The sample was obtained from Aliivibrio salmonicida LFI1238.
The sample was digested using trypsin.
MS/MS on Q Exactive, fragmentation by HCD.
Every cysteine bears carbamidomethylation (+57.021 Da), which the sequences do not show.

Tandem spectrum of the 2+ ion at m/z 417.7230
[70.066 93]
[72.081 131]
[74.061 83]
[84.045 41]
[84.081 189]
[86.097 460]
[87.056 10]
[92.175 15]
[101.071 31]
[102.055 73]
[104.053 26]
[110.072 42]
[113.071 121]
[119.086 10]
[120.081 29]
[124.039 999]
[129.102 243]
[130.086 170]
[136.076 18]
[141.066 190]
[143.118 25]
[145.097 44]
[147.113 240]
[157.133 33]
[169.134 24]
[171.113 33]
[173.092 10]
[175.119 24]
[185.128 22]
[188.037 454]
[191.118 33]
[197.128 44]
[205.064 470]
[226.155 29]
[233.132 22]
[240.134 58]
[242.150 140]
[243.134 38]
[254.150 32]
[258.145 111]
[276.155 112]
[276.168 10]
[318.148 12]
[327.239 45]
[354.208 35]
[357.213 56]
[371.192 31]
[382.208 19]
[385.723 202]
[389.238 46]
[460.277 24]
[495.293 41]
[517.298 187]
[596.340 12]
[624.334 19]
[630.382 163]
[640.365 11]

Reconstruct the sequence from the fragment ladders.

Neutral mass 833.431 Da (precursor m/z 417.7230, 2+).

y ladder, starting at 19.018 for water plus a proton, read from the C-terminus:
y1 147.113: +128.095 = K
y2 276.155: +129.042 = E
y3 389.238: +113.083 = L/I
y4 460.277: +71.039 = A
y5 517.298: +57.021 = G
y6 630.382: +113.084 = L/I
Subtracting the last y ion from MH+: 204.06 = a gap that could be G + M(+15.99)

b ions in order from the N-terminus, measured from a proton (1.007):
b2 205.064: +204.057 = a gap that could be G + M(+15.99)
b3 318.148: +113.084 = L/I

Partial sequence: [204.057]LGALEK. I and L are not distinguished.

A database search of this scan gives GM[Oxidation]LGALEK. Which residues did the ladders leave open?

GM[Oxidation] accounts for the 204.057 gap (calc. 204.057).
Calculated mass 833.432 Da; observed 833.431 Da.

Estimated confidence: 99%
Interpreted peaks: 205.064: b(2); 86.097: L/I immonium; 129.102: y(1)-H2O; 147.113: y(1); 385.723: prec-CH4SO++; 141.066: b(2)-CH4SO; 84.081: K-NH3 immonium; 517.298: y(5); 130.086: y(1)-NH3; 630.382: y(6); 242.150: int LGA; 276.155: y(2); 258.145: y(2)-H2O; 102.055: E immonium; 389.238: y(3); 495.293: b(6)-CH4SO; 84.045: E-H2O immonium; 254.150: b(3)-CH4SO; 371.192: int GALE; 104.053: M immonium; 460.277: y(4); 382.208: b(5)-CH4SO; 624.334: b(7)-CH4SO; 318.148: b(3)